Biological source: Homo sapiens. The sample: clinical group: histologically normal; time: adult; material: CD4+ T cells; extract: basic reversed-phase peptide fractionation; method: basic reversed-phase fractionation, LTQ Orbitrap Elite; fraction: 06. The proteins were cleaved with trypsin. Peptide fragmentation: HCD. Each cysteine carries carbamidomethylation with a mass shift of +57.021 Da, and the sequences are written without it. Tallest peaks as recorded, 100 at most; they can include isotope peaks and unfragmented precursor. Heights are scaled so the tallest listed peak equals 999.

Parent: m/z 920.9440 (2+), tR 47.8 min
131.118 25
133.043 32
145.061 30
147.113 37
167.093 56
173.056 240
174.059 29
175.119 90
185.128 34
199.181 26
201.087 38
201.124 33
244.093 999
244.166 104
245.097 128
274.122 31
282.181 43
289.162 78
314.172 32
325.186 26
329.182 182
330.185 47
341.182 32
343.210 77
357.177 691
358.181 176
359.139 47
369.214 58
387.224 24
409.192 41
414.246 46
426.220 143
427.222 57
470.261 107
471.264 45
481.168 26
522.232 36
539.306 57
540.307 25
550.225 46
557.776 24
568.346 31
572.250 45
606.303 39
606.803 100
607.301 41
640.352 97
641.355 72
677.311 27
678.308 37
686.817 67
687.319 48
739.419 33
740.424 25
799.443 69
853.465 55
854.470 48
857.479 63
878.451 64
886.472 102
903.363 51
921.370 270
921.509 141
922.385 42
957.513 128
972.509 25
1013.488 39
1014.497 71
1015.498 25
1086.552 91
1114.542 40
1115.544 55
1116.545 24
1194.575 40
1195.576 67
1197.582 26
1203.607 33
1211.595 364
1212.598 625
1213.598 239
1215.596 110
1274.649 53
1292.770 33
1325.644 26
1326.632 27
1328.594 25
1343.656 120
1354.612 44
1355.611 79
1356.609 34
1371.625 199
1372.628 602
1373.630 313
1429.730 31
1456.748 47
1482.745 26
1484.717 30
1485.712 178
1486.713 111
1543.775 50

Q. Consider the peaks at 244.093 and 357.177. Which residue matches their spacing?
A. The gap comes to 113.084. The residue that fits is leucine or isoleucine (L/I), residue mass 113.084.

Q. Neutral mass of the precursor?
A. Applying (m/z − 1.00728) × 2 yields 1839.873 Da.

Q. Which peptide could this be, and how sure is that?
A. [+43.0058]-EALICPTCNVTIHNR (firm)

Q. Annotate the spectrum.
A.
C(cam) immonium	133.043
a1	145.061
b1	173.056
b1 isotope	174.059
y1	175.119
int(AL)	185.128
int(VT)	201.124
b2	244.093
b2 isotope	245.097
int(IC)	274.122
y2	289.162
a3	329.182
a3 isotope	330.185
b3	357.177
b3 isotope	358.181
int(CPT)	359.139
y3-NH3	409.192
y3	426.220
y3 isotope	427.222
b4	470.261
b4 isotope	471.264
y4	539.306
y4 isotope	540.307
y9++	557.776
int(PTCNV)	572.250
y10++	606.303
y5	640.352
y5 isotope	641.355
y11-H2O++	677.311
y6	739.419
y6 isotope	740.424
y7	853.465
y7 isotope	854.470
y8	1013.488
y9	1114.542
y9 isotope	1115.544
y9 2nd isotope	1116.545
y10-NH3	1194.575
y10	1211.595
y11	1371.625
y12	1484.717